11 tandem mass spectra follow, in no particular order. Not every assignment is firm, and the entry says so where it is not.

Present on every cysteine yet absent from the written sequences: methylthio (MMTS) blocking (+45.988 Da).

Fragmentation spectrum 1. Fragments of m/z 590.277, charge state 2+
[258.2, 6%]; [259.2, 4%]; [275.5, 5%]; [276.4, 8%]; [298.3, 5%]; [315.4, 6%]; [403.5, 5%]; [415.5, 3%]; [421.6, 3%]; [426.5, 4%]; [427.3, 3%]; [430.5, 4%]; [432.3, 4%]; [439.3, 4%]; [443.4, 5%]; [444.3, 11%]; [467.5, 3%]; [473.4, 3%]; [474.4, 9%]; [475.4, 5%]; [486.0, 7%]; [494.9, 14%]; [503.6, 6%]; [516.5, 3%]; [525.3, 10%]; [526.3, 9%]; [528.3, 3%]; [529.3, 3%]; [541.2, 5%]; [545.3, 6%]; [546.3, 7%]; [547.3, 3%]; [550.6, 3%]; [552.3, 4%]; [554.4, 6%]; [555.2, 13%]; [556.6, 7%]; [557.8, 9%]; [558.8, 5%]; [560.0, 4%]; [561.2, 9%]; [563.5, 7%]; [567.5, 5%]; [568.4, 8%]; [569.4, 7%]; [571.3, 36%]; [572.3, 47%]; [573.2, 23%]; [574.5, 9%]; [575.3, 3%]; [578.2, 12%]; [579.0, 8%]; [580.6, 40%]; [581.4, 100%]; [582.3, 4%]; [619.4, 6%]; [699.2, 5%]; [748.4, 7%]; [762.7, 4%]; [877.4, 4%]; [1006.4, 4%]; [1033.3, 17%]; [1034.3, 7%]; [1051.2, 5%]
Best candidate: (ac)-MEEESEKKK
Conf.: 0.45
Next best: something else (0.55)
Peak assignments:
[258.2, 6%] "n/a"; [259.2, 4%] "n/a"; [275.5, 5%] "n/a"; [276.4, 8%] "n/a"; [298.3, 5%] "n/a"; [315.4, 6%] "n/a"; [403.5, 5%] "n/a"; [415.5, 3%] "n/a"; [421.6, 3%] "n/a"; [426.5, 4%] "n/a"; [427.3, 3%] "n/a"; [430.5, 4%] "n/a"; [432.3, 4%] "n/a"; [439.3, 4%] "n/a"; [443.4, 5%] "n/a"; [444.3, 11%] "b7-H2O++"; [467.5, 3%] "n/a"; [473.4, 3%] "n/a"; [474.4, 9%] "n/a"; [475.4, 5%] "n/a"; [486.0, 7%] "n/a"; [494.9, 14%] "y8-H2O++"; [503.6, 6%] "n/a"; [516.5, 3%] "n/a"; [525.3, 10%] "n/a"; [526.3, 9%] "n/a"; [528.3, 3%] "n/a"; [529.3, 3%] "n/a"; [541.2, 5%] "n/a"; [545.3, 6%] "n/a"; [546.3, 7%] "n/a"; [547.3, 3%] "n/a"; [550.6, 3%] "n/a"; [552.3, 4%] "n/a"; [554.4, 6%] "n/a"; [555.2, 13%] "n/a"; [556.6, 7%] "n/a"; [557.8, 9%] "n/a"; [558.8, 5%] "n/a"; [560.0, 4%] "n/a"; [561.2, 9%] "b4"; [563.5, 7%] "n/a"; [567.5, 5%] "n/a"; [568.4, 8%] "n/a"; [569.4, 7%] "n/a"; [571.3, 36%] "n/a"; [572.3, 47%] "n/a"; [573.2, 23%] "n/a"; [574.5, 9%] "n/a"; [575.3, 3%] "n/a"; [578.2, 12%] "n/a"; [579.0, 8%] "n/a"; [580.6, 40%] "n/a"; [581.4, 100%] "parent-H2O++"; [582.3, 4%] "n/a"; [619.4, 6%] "y5"; [699.2, 5%] "n/a"; [748.4, 7%] "y6"; [762.7, 4%] "n/a"; [877.4, 4%] "y7"; [1006.4, 4%] "y8"; [1033.3, 17%] "b8"; [1034.3, 7%] "b8 13C"; [1051.2, 5%] "n/a"

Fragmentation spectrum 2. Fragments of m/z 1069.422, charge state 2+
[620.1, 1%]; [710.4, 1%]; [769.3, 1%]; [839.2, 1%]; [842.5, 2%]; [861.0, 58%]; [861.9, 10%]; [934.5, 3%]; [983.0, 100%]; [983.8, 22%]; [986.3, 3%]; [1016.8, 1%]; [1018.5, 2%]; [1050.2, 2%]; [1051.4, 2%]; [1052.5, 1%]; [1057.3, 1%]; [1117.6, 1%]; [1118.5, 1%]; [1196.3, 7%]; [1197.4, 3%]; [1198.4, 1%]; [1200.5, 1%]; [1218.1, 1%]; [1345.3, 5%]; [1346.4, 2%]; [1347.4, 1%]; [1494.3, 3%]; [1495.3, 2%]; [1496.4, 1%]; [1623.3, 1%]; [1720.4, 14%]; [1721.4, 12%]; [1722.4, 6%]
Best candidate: no peptide assigned

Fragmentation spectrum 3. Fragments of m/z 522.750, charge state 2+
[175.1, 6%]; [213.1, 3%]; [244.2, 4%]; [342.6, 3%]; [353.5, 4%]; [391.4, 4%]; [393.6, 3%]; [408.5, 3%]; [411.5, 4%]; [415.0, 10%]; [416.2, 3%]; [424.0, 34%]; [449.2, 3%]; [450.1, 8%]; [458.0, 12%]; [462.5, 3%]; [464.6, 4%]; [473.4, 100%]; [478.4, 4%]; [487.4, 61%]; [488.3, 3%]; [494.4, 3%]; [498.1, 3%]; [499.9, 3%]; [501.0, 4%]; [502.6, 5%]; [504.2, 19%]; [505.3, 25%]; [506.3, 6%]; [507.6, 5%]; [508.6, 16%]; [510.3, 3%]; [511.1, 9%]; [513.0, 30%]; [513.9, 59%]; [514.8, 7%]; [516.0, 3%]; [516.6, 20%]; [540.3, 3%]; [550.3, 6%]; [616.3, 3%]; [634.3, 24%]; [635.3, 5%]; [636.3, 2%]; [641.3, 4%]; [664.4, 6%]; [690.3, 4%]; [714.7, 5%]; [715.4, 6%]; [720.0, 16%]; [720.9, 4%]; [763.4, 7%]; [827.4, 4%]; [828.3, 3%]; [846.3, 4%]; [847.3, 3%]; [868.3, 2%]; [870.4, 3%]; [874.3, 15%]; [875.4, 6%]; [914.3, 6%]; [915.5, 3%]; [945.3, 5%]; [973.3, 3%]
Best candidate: AGYVCTKTR
Conf.: 0.35
Next best: something else (0.65)
Peak assignments:
[175.1, 6%] "y1"; [213.1, 3%] "n/a"; [244.2, 4%] "n/a"; [342.6, 3%] "n/a"; [353.5, 4%] "n/a"; [391.4, 4%] "n/a"; [393.6, 3%] "n/a"; [408.5, 3%] "n/a"; [411.5, 4%] "n/a"; [415.0, 10%] "n/a"; [416.2, 3%] "n/a"; [424.0, 34%] "n/a"; [449.2, 3%] "n/a"; [450.1, 8%] "n/a"; [458.0, 12%] "n/a"; [462.5, 3%] "n/a"; [464.6, 4%] "n/a"; [473.4, 100%] "n/a"; [478.4, 4%] "n/a"; [487.4, 61%] "y8++"; [488.3, 3%] "n/a"; [494.4, 3%] "n/a"; [498.1, 3%] "n/a"; [499.9, 3%] "n/a"; [501.0, 4%] "n/a"; [502.6, 5%] "n/a"; [504.2, 19%] "n/a"; [505.3, 25%] "y4"; [506.3, 6%] "y4 13C"; [507.6, 5%] "n/a"; [508.6, 16%] "n/a"; [510.3, 3%] "n/a"; [511.1, 9%] "n/a"; [513.0, 30%] "n/a"; [513.9, 59%] "parent-H2O++"; [514.8, 7%] "n/a"; [516.0, 3%] "n/a"; [516.6, 20%] "n/a"; [540.3, 3%] "b5"; [550.3, 6%] "n/a"; [616.3, 3%] "n/a"; [634.3, 24%] "n/a"; [635.3, 5%] "n/a"; [636.3, 2%] "n/a"; [641.3, 4%] "b6"; [664.4, 6%] "n/a"; [690.3, 4%] "n/a"; [714.7, 5%] "n/a"; [715.4, 6%] "n/a"; [720.0, 16%] "n/a"; [720.9, 4%] "n/a"; [763.4, 7%] "n/a"; [827.4, 4%] "n/a"; [828.3, 3%] "n/a"; [846.3, 4%] "n/a"; [847.3, 3%] "n/a"; [868.3, 2%] "n/a"; [870.4, 3%] "b8"; [874.3, 15%] "n/a"; [875.4, 6%] "n/a"; [914.3, 6%] "n/a"; [915.5, 3%] "n/a"; [945.3, 5%] "n/a"; [973.3, 3%] "y8"

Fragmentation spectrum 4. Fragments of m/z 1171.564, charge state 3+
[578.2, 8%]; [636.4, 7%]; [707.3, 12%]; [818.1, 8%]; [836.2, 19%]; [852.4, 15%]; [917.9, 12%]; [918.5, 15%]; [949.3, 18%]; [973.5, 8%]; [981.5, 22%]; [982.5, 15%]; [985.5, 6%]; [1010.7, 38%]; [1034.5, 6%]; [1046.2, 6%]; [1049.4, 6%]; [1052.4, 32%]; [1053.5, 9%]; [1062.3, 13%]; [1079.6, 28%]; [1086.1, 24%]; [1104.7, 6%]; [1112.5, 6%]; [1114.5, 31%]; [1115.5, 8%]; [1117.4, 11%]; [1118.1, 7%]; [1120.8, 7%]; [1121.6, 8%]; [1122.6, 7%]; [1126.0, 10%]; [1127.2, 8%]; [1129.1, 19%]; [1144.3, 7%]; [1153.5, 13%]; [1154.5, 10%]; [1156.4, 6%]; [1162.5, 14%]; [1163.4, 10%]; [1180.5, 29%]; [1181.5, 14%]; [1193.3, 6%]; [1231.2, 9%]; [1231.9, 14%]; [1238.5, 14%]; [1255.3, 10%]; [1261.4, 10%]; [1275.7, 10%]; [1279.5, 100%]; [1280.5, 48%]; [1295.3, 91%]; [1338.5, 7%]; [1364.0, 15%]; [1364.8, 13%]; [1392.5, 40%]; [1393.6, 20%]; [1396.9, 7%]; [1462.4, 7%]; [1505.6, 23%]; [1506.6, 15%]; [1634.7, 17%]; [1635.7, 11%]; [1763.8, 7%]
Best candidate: unknown

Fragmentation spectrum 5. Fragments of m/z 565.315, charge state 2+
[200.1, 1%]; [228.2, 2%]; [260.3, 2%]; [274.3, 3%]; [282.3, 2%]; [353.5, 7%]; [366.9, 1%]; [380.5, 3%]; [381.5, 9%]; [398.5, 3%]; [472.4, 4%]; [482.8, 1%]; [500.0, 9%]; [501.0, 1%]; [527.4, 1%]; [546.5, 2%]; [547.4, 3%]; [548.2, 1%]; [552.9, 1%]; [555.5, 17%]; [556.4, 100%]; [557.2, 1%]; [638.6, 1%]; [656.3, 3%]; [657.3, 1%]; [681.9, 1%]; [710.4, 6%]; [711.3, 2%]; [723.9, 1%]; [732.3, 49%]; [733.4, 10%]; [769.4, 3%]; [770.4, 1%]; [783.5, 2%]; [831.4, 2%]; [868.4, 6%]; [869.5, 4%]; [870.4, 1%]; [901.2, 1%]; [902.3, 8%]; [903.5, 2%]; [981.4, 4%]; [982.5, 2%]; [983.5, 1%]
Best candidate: QVAVPYPVEK
Conf.: 0.80
Next best: something else (0.20)
Peak assignments:
[200.1, 1%] "n/a"; [228.2, 2%] "n/a"; [260.3, 2%] "n/a"; [274.3, 3%] "n/a"; [282.3, 2%] "n/a"; [353.5, 7%] "n/a"; [366.9, 1%] "n/a"; [380.5, 3%] "n/a"; [381.5, 9%] "n/a"; [398.5, 3%] "n/a"; [472.4, 4%] "y4"; [482.8, 1%] "n/a"; [500.0, 9%] "n/a"; [501.0, 1%] "n/a"; [527.4, 1%] "n/a"; [546.5, 2%] "n/a"; [547.4, 3%] "n/a"; [548.2, 1%] "n/a"; [552.9, 1%] "n/a"; [555.5, 17%] "n/a"; [556.4, 100%] "parent-H2O++"; [557.2, 1%] "n/a"; [638.6, 1%] "n/a"; [656.3, 3%] "n/a"; [657.3, 1%] "n/a"; [681.9, 1%] "n/a"; [710.4, 6%] "n/a"; [711.3, 2%] "n/a"; [723.9, 1%] "n/a"; [732.3, 49%] "y6"; [733.4, 10%] "y6 13C"; [769.4, 3%] "n/a"; [770.4, 1%] "n/a"; [783.5, 2%] "n/a"; [831.4, 2%] "y7"; [868.4, 6%] "n/a"; [869.5, 4%] "n/a"; [870.4, 1%] "n/a"; [901.2, 1%] "n/a"; [902.3, 8%] "y8"; [903.5, 2%] "y8 13C"; [981.4, 4%] "n/a"; [982.5, 2%] "n/a"; [983.5, 1%] "n/a"

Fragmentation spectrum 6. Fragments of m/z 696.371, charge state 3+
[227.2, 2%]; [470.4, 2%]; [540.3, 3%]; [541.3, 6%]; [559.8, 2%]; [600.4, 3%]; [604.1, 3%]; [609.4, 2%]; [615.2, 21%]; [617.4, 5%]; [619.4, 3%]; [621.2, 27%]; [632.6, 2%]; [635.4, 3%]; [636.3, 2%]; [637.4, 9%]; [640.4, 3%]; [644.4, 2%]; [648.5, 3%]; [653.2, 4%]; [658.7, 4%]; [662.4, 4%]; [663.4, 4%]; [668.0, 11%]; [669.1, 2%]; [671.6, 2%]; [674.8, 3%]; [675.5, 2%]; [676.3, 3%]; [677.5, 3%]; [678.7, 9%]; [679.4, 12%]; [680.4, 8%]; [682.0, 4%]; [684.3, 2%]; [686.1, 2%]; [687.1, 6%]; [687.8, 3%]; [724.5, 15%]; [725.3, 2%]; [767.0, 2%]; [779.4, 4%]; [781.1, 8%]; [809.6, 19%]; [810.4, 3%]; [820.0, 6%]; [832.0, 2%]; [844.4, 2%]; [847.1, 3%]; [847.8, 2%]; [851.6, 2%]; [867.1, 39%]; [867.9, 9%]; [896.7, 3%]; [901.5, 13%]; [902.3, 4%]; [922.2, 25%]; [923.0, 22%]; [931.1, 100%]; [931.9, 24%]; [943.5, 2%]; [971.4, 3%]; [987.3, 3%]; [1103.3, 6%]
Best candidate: LIQDGLLTDEELDKELSR
Conf.: 0.90
Next best: n/a
Matched intensity: 54%
Peak assignments:
[227.2, 2%] "b2"; [470.4, 2%] "b4"; [540.3, 3%] "n/a"; [541.3, 6%] "n/a"; [559.8, 2%] "y9++"; [600.4, 3%] "n/a"; [604.1, 3%] "n/a"; [609.4, 2%] "n/a"; [615.2, 21%] "y5-NH3 or y16-H2O+++"; [617.4, 5%] "y10++"; [619.4, 3%] "n/a"; [621.2, 27%] "y16+++"; [632.6, 2%] "n/a"; [635.4, 3%] "n/a"; [636.3, 2%] "n/a"; [637.4, 9%] "n/a"; [640.4, 3%] "b6"; [644.4, 2%] "n/a"; [648.5, 3%] "n/a"; [653.2, 4%] "n/a"; [658.7, 4%] "n/a"; [662.4, 4%] "n/a"; [663.4, 4%] "n/a"; [668.0, 11%] "y11++"; [669.1, 2%] "n/a"; [671.6, 2%] "n/a"; [674.8, 3%] "n/a"; [675.5, 2%] "n/a"; [676.3, 3%] "n/a"; [677.5, 3%] "n/a"; [678.7, 9%] "n/a"; [679.4, 12%] "n/a"; [680.4, 8%] "n/a"; [682.0, 4%] "n/a"; [684.3, 2%] "n/a"; [686.1, 2%] "n/a"; [687.1, 6%] "n/a"; [687.8, 3%] "n/a"; [724.5, 15%] "y12++"; [725.3, 2%] "n/a"; [767.0, 2%] "n/a"; [779.4, 4%] "n/a"; [781.1, 8%] "y13++"; [809.6, 19%] "y14++"; [810.4, 3%] "n/a"; [820.0, 6%] "n/a"; [832.0, 2%] "n/a"; [844.4, 2%] "n/a"; [847.1, 3%] "n/a"; [847.8, 2%] "n/a"; [851.6, 2%] "n/a"; [867.1, 39%] "y15++"; [867.9, 9%] "n/a"; [896.7, 3%] "n/a"; [901.5, 13%] "n/a"; [902.3, 4%] "n/a"; [922.2, 25%] "y16-H2O++"; [923.0, 22%] "n/a"; [931.1, 100%] "y16++"; [931.9, 24%] "n/a"; [943.5, 2%] "n/a"; [971.4, 3%] "n/a"; [987.3, 3%] "n/a"; [1103.3, 6%] "n/a"

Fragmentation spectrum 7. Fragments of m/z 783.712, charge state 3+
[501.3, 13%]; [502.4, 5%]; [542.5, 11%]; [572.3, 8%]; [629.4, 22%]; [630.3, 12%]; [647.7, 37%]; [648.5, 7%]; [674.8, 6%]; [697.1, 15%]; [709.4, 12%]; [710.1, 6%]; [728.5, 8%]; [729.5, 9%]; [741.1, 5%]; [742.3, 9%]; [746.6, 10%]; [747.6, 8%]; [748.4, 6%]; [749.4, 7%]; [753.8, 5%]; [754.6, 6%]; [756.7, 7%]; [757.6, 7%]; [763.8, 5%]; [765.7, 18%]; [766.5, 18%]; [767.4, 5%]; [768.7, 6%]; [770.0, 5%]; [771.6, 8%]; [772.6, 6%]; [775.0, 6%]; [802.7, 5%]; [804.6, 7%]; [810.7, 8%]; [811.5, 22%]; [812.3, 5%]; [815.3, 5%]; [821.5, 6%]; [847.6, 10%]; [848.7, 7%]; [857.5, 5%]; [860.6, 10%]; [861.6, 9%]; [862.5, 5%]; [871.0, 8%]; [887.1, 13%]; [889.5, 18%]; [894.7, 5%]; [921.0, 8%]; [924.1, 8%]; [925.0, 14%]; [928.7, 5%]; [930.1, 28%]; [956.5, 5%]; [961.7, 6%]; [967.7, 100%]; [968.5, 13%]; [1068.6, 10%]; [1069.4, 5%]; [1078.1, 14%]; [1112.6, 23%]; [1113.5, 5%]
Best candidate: none found

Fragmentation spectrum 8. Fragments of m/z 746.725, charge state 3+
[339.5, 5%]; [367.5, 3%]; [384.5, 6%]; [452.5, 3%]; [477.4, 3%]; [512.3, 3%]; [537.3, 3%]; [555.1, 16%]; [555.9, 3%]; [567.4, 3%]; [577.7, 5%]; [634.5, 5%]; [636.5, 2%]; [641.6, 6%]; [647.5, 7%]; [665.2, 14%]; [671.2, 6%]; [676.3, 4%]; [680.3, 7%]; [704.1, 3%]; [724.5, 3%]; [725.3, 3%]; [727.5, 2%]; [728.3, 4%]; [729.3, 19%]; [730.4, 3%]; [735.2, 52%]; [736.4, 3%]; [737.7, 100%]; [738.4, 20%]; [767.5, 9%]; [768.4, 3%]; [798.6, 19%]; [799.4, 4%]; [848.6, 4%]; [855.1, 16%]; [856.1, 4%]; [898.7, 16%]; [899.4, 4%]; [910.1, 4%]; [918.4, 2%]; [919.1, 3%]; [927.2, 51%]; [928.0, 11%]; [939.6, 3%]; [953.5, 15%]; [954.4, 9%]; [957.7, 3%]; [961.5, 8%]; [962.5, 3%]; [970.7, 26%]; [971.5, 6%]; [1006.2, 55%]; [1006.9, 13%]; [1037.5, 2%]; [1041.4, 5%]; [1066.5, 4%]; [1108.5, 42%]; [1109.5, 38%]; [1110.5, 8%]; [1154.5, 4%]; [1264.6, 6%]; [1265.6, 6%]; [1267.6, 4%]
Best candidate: QVASGSLDTSIIIWSLDHPAK
Conf.: 0.90
Next best: n/a
Matched intensity: 35%
Peak assignments:
[339.5, 5%] "n/a"; [367.5, 3%] "n/a"; [384.5, 6%] "n/a"; [452.5, 3%] "n/a"; [477.4, 3%] "n/a"; [512.3, 3%] "b6-H2O"; [537.3, 3%] "n/a"; [555.1, 16%] "n/a"; [555.9, 3%] "n/a"; [567.4, 3%] "y5"; [577.7, 5%] "n/a"; [634.5, 5%] "n/a"; [636.5, 2%] "n/a"; [641.6, 6%] "n/a"; [647.5, 7%] "n/a"; [665.2, 14%] "y19-H2O+++"; [671.2, 6%] "n/a"; [676.3, 4%] "n/a"; [680.3, 7%] "y6"; [704.1, 3%] "n/a"; [724.5, 3%] "n/a"; [725.3, 3%] "n/a"; [727.5, 2%] "n/a"; [728.3, 4%] "n/a"; [729.3, 19%] "n/a"; [730.4, 3%] "n/a"; [735.2, 52%] "n/a"; [736.4, 3%] "n/a"; [737.7, 100%] "n/a"; [738.4, 20%] "n/a"; [767.5, 9%] "y7"; [768.4, 3%] "y7 13C"; [798.6, 19%] "y14++"; [799.4, 4%] "n/a"; [848.6, 4%] "n/a"; [855.1, 16%] "y15++"; [856.1, 4%] "n/a"; [898.7, 16%] "y16++"; [899.4, 4%] "n/a"; [910.1, 4%] "n/a"; [918.4, 2%] "n/a"; [919.1, 3%] "n/a"; [927.2, 51%] "y17++"; [928.0, 11%] "n/a"; [939.6, 3%] "n/a"; [953.5, 15%] "y8"; [954.4, 9%] "y8 13C"; [957.7, 3%] "n/a"; [961.5, 8%] "y18-H2O++"; [962.5, 3%] "n/a"; [970.7, 26%] "y18++"; [971.5, 6%] "n/a"; [1006.2, 55%] "y19++"; [1006.9, 13%] "n/a"; [1037.5, 2%] "n/a"; [1041.4, 5%] "n/a"; [1066.5, 4%] "y9"; [1108.5, 42%] "n/a"; [1109.5, 38%] "n/a"; [1110.5, 8%] "n/a"; [1154.5, 4%] "n/a"; [1264.6, 6%] "n/a"; [1265.6, 6%] "n/a"; [1267.6, 4%] "n/a"

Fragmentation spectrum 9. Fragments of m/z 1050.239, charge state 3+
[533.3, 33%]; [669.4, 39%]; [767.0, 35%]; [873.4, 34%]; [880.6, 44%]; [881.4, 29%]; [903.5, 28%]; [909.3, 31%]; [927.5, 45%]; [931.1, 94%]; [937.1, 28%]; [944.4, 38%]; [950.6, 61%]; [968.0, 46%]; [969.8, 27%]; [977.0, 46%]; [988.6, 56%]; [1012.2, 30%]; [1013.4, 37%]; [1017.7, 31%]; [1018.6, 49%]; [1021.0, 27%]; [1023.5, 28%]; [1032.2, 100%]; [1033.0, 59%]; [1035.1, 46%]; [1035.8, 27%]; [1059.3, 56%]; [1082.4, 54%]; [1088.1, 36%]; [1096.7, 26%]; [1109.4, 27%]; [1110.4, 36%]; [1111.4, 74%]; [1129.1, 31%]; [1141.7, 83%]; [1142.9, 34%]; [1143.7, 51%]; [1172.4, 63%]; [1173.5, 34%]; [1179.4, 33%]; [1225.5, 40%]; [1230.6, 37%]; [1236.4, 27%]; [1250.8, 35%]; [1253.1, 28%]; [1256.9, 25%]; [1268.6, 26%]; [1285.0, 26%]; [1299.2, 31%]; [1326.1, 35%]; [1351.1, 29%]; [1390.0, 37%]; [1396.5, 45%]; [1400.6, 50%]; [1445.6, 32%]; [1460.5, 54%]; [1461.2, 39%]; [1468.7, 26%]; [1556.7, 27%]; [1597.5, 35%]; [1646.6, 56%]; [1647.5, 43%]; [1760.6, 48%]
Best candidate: no peptide assigned

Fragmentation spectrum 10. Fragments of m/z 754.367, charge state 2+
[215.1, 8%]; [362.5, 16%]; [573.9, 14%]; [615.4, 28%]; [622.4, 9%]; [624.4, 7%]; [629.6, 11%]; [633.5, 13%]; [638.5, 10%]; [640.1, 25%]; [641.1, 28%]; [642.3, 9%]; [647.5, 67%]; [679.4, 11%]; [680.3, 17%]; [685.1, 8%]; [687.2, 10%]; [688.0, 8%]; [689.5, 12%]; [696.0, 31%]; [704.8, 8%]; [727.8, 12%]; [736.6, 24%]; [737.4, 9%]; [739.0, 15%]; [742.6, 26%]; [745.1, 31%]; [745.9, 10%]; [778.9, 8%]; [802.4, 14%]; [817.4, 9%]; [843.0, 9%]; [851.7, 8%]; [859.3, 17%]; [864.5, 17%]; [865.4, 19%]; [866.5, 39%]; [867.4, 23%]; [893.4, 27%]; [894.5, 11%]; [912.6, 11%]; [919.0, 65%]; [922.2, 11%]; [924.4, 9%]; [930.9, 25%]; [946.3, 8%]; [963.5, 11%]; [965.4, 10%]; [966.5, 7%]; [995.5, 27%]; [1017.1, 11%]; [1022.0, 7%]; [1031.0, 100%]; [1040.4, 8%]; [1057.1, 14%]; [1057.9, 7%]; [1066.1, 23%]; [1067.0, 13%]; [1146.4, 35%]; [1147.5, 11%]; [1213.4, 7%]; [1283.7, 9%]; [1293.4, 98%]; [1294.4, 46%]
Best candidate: SHKDFPFSAEFPV
Conf.: 0.95
Next best: n/a
Matched intensity: 36%
Peak assignments:
[215.1, 8%] "y2"; [362.5, 16%] "n/a"; [573.9, 14%] "b10++"; [615.4, 28%] "b5"; [622.4, 9%] "n/a"; [624.4, 7%] "n/a"; [629.6, 11%] "n/a"; [633.5, 13%] "n/a"; [638.5, 10%] "n/a"; [640.1, 25%] "n/a"; [641.1, 28%] "n/a"; [642.3, 9%] "n/a"; [647.5, 67%] "b11++"; [679.4, 11%] "n/a"; [680.3, 17%] "n/a"; [685.1, 8%] "n/a"; [687.2, 10%] "n/a"; [688.0, 8%] "n/a"; [689.5, 12%] "n/a"; [696.0, 31%] "b12++"; [704.8, 8%] "n/a"; [727.8, 12%] "n/a"; [736.6, 24%] "n/a"; [737.4, 9%] "n/a"; [739.0, 15%] "n/a"; [742.6, 26%] "n/a"; [745.1, 31%] "parent-H2O++"; [745.9, 10%] "n/a"; [778.9, 8%] "n/a"; [802.4, 14%] "n/a"; [817.4, 9%] "n/a"; [843.0, 9%] "n/a"; [851.7, 8%] "n/a"; [859.3, 17%] "b7"; [864.5, 17%] "n/a"; [865.4, 19%] "n/a"; [866.5, 39%] "n/a"; [867.4, 23%] "n/a"; [893.4, 27%] "y8"; [894.5, 11%] "y8 13C"; [912.6, 11%] "n/a"; [919.0, 65%] "n/a"; [922.2, 11%] "n/a"; [924.4, 9%] "n/a"; [930.9, 25%] "n/a"; [946.3, 8%] "b8"; [963.5, 11%] "n/a"; [965.4, 10%] "n/a"; [966.5, 7%] "n/a"; [995.5, 27%] "n/a"; [1017.1, 11%] "n/a"; [1022.0, 7%] "n/a"; [1031.0, 100%] "n/a"; [1040.4, 8%] "y9"; [1057.1, 14%] "n/a"; [1057.9, 7%] "n/a"; [1066.1, 23%] "n/a"; [1067.0, 13%] "n/a"; [1146.4, 35%] "b10"; [1147.5, 11%] "b10 13C"; [1213.4, 7%] "n/a"; [1283.7, 9%] "y11"; [1293.4, 98%] "b11"; [1294.4, 46%] "b11 13C"

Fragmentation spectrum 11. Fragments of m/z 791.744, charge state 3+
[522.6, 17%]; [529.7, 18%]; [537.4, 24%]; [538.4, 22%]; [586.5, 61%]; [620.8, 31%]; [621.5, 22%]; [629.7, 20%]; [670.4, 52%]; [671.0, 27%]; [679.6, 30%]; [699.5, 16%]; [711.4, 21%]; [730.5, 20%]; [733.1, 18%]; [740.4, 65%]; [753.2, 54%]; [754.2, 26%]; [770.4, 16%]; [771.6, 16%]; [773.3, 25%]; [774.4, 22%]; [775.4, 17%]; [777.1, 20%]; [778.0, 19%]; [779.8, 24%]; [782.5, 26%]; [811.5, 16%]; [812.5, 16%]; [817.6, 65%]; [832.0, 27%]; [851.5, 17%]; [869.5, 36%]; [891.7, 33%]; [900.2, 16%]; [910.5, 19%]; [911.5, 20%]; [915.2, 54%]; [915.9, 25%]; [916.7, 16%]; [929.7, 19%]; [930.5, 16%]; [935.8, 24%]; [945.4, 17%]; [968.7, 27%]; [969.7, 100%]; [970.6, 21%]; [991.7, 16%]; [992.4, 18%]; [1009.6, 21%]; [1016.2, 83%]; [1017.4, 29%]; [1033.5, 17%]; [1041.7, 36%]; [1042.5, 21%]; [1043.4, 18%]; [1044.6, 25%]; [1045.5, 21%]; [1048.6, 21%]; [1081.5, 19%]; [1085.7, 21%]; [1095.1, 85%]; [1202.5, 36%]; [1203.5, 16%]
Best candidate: ALGNFAHPHILSVFEPYFEGK
Conf.: 0.90
Next best: n/a
Matched intensity: 42%
Peak assignments:
[522.6, 17%] "n/a"; [529.7, 18%] "b10++"; [537.4, 24%] "n/a"; [538.4, 22%] "n/a"; [586.5, 61%] "b11++"; [620.8, 31%] "n/a"; [621.5, 22%] "n/a"; [629.7, 20%] "b12++"; [670.4, 52%] "b13-H2O++"; [671.0, 27%] "n/a"; [679.6, 30%] "b13++"; [699.5, 16%] "n/a"; [711.4, 21%] "b7"; [730.5, 20%] "n/a"; [733.1, 18%] "n/a"; [740.4, 65%] "y6"; [753.2, 54%] "b14++"; [754.2, 26%] "n/a"; [770.4, 16%] "n/a"; [771.6, 16%] "n/a"; [773.3, 25%] "n/a"; [774.4, 22%] "n/a"; [775.4, 17%] "n/a"; [777.1, 20%] "n/a"; [778.0, 19%] "n/a"; [779.8, 24%] "n/a"; [782.5, 26%] "n/a"; [811.5, 16%] "n/a"; [812.5, 16%] "n/a"; [817.6, 65%] "b15++"; [832.0, 27%] "y14++"; [851.5, 17%] "n/a"; [869.5, 36%] "y7"; [891.7, 33%] "n/a"; [900.2, 16%] "n/a"; [910.5, 19%] "n/a"; [911.5, 20%] "n/a"; [915.2, 54%] "n/a"; [915.9, 25%] "n/a"; [916.7, 16%] "n/a"; [929.7, 19%] "n/a"; [930.5, 16%] "n/a"; [935.8, 24%] "n/a"; [945.4, 17%] "b9"; [968.7, 27%] "n/a"; [969.7, 100%] "n/a"; [970.6, 21%] "n/a"; [991.7, 16%] "n/a"; [992.4, 18%] "n/a"; [1009.6, 21%] "y17++"; [1016.2, 83%] "y8"; [1017.4, 29%] "y8 13C"; [1033.5, 17%] "n/a"; [1041.7, 36%] "n/a"; [1042.5, 21%] "n/a"; [1043.4, 18%] "n/a"; [1044.6, 25%] "n/a"; [1045.5, 21%] "n/a"; [1048.6, 21%] "n/a"; [1081.5, 19%] "n/a"; [1085.7, 21%] "b19++"; [1095.1, 85%] "y19++"; [1202.5, 36%] "y10"; [1203.5, 16%] "y10 13C"

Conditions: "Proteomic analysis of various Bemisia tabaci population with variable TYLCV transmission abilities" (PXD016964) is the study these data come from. This one is from Bemisia tabaci. Whole-body proteomes of nine laboratory-reared whitefly populations from two cryptic species (MEAM1 and MED) differing in their ability to transmit Tomato yellow leaf curl virus were compared. The aim was to find insect and bacterial symbiont proteins associated with efficient virus transmission, with three biological and three technical replicates per population. Conditions of this sample: material: whole adult insects; medium: cotton seedlings. Proteins were cut into peptides with trypsin. Recorded on LTQ Orbitrap Velos. Expect fragment mass errors of up to 0.5 m/z.